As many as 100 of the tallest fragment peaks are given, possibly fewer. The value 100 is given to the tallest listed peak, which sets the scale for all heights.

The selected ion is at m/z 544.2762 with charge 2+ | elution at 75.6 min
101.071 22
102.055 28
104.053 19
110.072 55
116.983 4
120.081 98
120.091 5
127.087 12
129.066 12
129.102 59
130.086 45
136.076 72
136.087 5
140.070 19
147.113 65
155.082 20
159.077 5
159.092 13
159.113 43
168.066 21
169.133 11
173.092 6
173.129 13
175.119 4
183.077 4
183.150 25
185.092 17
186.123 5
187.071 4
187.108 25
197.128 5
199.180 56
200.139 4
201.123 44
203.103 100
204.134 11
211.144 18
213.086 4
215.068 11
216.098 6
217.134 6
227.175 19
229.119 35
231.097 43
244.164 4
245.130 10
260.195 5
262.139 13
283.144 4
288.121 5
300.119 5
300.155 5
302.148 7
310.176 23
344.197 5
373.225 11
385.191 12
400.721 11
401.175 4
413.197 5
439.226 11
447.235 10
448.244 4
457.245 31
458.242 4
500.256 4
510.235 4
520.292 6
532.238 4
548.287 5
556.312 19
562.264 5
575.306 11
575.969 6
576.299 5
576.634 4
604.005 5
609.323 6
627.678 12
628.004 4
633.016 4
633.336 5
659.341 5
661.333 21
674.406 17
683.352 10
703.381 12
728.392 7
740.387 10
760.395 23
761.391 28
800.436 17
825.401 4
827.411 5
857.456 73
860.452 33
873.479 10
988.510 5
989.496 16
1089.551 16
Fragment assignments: E immonium 102.055, F immonium 120.081, y1-18 129.102, y1-17 130.086, Y immonium 136.076, y1 147.113, a2 203.103, b2-18 213.086, b2 231.097, b3 288.121, int GPF 302.148, y2 310.176, int PFV 344.197, y6^2+ 400.721, y3 457.245, b5 532.238, y4 556.312, y5 703.381, y6 800.436, y7 857.456
Call: TEGPFVFYK (very strong)
Modified residues: none
Chemical formula: C54H74N10O14
Calculated monoisotopic mass: 1086.5386 Da
Precursor mass error: -0.7 ppm
Bonds covered: 7 of 8
Protein match: Mitochondrial thiamine pyrophosphate carrier (Slc25a19, Q9DAM5)
Residues: 168-176
Observed mass: 1086.538 Da
Order taken from the database: T1-E2
Probable second peptide in the scan: LISVETDIVVDHYK (3+), giving b2 227.175, y3 447.235, y4 562.264, y5 661.333, y6 760.395, y7 873.479, y8 988.510, y9 1089.551

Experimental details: The sample originates from Mus musculus. Sample conditions: strain: C57BL/10J; extract: SDS lysate, MED FASP LysC and trypsin digest. The peptides result from digestion with trypsin. The spectra come from Q Exactive HF, and fragmentation was by HCD.